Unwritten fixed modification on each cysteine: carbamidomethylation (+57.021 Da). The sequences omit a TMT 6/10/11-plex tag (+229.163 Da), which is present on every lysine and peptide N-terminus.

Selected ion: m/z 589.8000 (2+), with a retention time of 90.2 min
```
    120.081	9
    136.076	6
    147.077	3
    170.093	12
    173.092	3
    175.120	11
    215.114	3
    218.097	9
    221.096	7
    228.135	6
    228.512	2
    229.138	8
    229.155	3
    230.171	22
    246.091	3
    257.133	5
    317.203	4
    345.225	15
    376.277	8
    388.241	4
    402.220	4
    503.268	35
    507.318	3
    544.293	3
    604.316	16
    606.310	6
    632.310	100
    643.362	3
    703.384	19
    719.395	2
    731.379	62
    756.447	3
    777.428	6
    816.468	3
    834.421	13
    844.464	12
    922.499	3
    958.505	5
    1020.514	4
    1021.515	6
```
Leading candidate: SADEVINMA
How sure: 99%
Lower-ranked matches: nothing close
PTMs: only the fixed ones
Formula: C46[13C]4H84N11[15N]O18S
Calculated monoisotopic mass: 1177.5852 Da
Mass error: +0.2 ppm
Share of listed intensity explained: 68%
Bond coverage: 7 of 8
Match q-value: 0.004
Protein match: Potassium-activated aldehyde dehydrogenase, mitochondrial (ALD4, P46367)
Protein's organism: Saccharomyces cerevisiae
Neutral mass: 1177.585 Da
Peptide ends: one end was not made by the enzyme
Residues the ladder does not order: M8-A9
Fragment assignments:
ion	m/z
int NM-28	218.097
y2	221.096
int IN	228.135
whole tag	230.171
int NM	246.091
b1	317.203
b2	388.241
b3	503.268
a4	604.316
b4	632.310
a5	703.384
b5	731.379
a6	816.468
b6	844.464
b7	958.505

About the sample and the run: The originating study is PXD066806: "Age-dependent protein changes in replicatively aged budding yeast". Species of origin: Saccharomyces cerevisiae. The digesting enzyme was trypsin. Which instrument? Q Exactive.